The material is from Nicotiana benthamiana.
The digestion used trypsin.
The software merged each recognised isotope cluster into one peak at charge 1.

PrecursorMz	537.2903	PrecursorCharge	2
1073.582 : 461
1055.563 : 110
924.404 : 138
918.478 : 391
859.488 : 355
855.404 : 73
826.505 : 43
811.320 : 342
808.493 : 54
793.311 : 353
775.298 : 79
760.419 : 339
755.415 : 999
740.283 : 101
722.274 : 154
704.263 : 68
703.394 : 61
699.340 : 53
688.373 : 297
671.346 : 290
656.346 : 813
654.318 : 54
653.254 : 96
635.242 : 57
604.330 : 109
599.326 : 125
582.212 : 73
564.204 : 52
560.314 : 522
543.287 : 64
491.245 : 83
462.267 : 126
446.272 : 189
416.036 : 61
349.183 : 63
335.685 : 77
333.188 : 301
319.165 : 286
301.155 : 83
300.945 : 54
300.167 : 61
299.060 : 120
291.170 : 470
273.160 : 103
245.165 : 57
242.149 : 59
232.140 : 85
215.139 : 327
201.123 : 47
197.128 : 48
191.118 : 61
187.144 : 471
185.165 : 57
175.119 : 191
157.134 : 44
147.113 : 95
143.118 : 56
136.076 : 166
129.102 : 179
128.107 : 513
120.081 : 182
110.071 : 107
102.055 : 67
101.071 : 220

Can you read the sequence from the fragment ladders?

At charge 2+, a precursor m/z of 537.2903 gives a neutral mass of 1072.566 Da.

y series, C-terminal end first, starting from the mass of water plus a proton (19.018):
y1 175.119: +156.101 = R
y3 349.183: +174.064 = tentatively S + S
y4 462.267: +113.084 = L/I
y5 599.326: +137.059 = H
y6 656.346: +57.020 = G
y7 755.415: +99.069 = V
y8 918.478: +163.063 = Y
From the last y ion to the whole peptide (MH+): 155.10 = L/I with the terminal +42.01

The steps fix [Acetyl]-LYVGHL[174.064 Da]R, where a mass stands for residues that they leave open. L = Leu or Ile.

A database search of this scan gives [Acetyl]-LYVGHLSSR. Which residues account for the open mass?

174.064 Da is SS, whose residues add up to 174.064.
Calculated mass 1072.567 Da; observed 1072.566 Da.

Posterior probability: 85%
Interpreted peaks:
110.071: imm. H
128.107: a1
136.076: imm. Y
175.119: y1
291.170: a2
300.167: y5++
301.155: b2-H2O
319.165: b2
349.183: y3
462.267: y4
599.326: y5
656.346: y6
755.415: y7
918.478: y8